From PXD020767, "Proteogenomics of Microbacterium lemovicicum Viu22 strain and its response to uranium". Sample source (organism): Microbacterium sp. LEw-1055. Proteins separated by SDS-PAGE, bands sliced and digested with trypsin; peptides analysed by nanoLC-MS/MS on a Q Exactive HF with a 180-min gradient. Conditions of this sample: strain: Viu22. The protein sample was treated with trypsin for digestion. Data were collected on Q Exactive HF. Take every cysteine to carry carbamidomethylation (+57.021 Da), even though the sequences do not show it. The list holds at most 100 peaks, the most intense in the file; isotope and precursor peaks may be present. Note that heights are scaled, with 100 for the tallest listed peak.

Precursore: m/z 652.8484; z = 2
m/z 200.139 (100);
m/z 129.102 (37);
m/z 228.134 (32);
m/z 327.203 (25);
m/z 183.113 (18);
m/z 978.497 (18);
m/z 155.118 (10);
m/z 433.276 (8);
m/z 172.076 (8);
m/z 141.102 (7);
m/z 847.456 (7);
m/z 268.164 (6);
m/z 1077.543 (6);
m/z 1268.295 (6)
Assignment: NLVMAEVDSAKK
Confidence: 90%
Mods: none | Precursor error: +1.3 ppm | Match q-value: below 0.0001 | Measured neutral mass: 1303.682 Da | Residues whose order the peaks leave open: N1-L2, A5-D8, S9-K12
Interpreted peaks: y4 at 433.276, y8 at 847.456, y9 at 978.497, y10 at 1077.543, b2 at 228.134, b3 at 327.203, y1-H2O at 129.102, a2 at 200.139